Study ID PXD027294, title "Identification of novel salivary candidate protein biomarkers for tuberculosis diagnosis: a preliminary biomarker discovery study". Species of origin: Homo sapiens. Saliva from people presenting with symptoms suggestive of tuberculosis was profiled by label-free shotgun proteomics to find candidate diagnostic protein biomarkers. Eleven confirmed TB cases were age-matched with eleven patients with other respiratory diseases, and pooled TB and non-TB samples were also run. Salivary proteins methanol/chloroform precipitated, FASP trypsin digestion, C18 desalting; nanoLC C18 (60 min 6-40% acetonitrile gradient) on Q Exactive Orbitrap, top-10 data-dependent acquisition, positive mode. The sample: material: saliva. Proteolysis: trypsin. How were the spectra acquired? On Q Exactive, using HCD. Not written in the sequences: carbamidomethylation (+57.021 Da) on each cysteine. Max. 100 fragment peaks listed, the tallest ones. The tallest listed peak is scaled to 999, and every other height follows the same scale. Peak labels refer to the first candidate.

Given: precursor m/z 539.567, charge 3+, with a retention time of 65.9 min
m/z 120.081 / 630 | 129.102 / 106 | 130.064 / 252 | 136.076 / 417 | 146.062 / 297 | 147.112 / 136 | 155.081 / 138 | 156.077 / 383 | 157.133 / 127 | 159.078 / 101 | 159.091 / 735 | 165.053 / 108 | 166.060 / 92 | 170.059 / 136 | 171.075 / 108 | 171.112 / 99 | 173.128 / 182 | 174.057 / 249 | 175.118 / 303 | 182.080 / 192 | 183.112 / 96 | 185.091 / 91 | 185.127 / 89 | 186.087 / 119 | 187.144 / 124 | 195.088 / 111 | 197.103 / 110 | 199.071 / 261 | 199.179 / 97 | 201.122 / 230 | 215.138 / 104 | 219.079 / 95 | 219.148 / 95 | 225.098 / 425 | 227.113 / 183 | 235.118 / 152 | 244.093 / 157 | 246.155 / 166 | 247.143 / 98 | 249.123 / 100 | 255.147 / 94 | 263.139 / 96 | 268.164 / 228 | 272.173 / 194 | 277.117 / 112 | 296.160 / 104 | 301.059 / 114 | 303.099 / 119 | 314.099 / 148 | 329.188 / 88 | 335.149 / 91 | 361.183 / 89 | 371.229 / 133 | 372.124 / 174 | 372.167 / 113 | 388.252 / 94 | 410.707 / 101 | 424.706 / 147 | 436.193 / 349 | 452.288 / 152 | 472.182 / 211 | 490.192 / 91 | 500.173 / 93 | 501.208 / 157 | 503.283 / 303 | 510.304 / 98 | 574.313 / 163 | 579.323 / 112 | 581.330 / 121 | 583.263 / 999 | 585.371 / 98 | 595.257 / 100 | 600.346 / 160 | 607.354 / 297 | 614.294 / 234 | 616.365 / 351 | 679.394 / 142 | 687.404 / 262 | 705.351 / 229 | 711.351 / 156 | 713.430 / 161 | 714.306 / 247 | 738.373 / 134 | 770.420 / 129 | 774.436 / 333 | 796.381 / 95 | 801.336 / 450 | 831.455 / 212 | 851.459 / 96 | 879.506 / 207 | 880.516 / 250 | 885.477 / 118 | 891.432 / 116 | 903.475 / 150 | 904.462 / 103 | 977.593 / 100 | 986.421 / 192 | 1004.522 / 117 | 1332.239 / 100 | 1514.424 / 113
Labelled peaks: y1 +R at 175.12, y2 +C at 335.15, y3 +T at 436.19, y4 +F at 583.26, y5 +M at 714.31, y6 +S at 801.34, y8 +GQ at 986.42, b2-18 at 199.07, b3-18 at 314.10, b4-18 at 500.17, imm F at 120.08, imm W at 159.09
Suggested sequence: ESDWLGQSMFTCR
Match confidence: 0.99
Mods: only the fixed ones
Explained intensity: 25%
Bonds covered: 7 of 12
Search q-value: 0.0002
Taxon: Homo sapiens
Neutral mass: 1615.679 Da
Order taken from the database: E1-L5, G6-Q7